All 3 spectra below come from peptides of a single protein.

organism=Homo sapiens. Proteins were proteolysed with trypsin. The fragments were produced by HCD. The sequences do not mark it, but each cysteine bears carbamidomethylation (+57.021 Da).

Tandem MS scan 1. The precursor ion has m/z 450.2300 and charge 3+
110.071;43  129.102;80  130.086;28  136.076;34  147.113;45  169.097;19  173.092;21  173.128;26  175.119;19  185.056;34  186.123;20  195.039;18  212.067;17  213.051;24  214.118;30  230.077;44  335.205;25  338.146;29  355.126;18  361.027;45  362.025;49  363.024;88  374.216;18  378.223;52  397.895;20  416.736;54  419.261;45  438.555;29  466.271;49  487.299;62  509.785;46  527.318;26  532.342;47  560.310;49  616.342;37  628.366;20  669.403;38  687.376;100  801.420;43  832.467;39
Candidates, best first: {"DNTSVYHISGKK": "90%"}
Interpreted peaks: immonium H = 110.07; y1-H2O = 129.10; y1-NH3 = 130.09; immonium Y = 136.08; y1 = 147.11; internal-GK = 186.12; b2-H2O = 212.07; b2-NH3 = 213.05; b2 = 230.08; y6(2+) = 335.21; y7(2+) = 416.74; y4 = 419.26; y8(2+) = 466.27; y9(2+) = 509.79; y5 = 532.34; y10(2+) = 560.31; y6 = 669.40; y7 = 832.47

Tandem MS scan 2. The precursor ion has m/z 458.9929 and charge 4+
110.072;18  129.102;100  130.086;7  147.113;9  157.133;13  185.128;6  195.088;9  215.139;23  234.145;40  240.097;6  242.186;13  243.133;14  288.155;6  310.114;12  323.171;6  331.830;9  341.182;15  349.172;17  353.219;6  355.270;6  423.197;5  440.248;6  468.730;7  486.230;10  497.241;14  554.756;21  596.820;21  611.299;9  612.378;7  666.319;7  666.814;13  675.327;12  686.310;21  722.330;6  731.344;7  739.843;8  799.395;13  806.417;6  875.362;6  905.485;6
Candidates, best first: {"LKLEQIDGHIAEHN[Deamidated]SK": "99%"}
Interpreted peaks: immonium H = 110.07; y1-H2O = 129.10; y1-NH3 = 130.09; y1 = 147.11; internal-IA-CO = 157.13; internal-IA = 185.13; internal-GH = 195.09; internal-LE-CO = 215.14; y2 = 234.15; b2 = 242.19; internal-LE = 243.13; internal-DGH = 310.11; y9(3+) = 331.83; y3 = 349.17; b3 = 355.27; internal-IDGH = 423.20; b8-H2O(2+) = 440.25; y8(2+) = 468.73; y4 = 486.23; y9(2+) = 497.24; y10(2+) = 554.76; y11(2+) = 611.30; y12-H2O(2+) = 666.32; y12-NH3(2+) = 666.81; y12(2+) = 675.33; y6 = 686.31; y13(2+) = 739.84; y7 = 799.40

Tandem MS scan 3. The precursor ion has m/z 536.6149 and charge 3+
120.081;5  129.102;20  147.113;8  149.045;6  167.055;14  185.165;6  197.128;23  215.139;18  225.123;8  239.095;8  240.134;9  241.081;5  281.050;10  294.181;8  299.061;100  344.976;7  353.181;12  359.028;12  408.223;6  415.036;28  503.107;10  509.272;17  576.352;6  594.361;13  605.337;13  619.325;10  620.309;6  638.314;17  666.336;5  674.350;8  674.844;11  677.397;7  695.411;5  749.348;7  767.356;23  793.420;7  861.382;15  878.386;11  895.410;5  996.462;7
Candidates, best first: {"ELQKLTQEETNFK": "99%"}
Interpreted peaks: immonium F = 120.08; y1-H2O = 129.10; y1 = 147.11; a2 = 215.14; b2-H2O = 225.12; y2 = 294.18; b3-H2O = 353.18; y3 = 408.22; y4 = 509.27; b5-H2O = 594.36; y10(2+) = 619.33; y5-H2O = 620.31; y5 = 638.31; y11-H2O(2+) = 674.35; y11-NH3(2+) = 674.84; b6-H2O = 695.41; y6-H2O = 749.35; y6 = 767.36; y7-NH3 = 878.39; y7 = 895.41; y8 = 996.46

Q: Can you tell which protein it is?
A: Structural maintenance of chromosomes protein 4 (SMC4, Q9NTJ3).

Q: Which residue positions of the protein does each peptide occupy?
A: DNTSVYHISGKK (192-203), ELQKLTQEETNFK (561-573), LKLEQIDGHIAEHNSK (1016-1031).

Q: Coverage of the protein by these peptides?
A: 41/1288 residues (3%).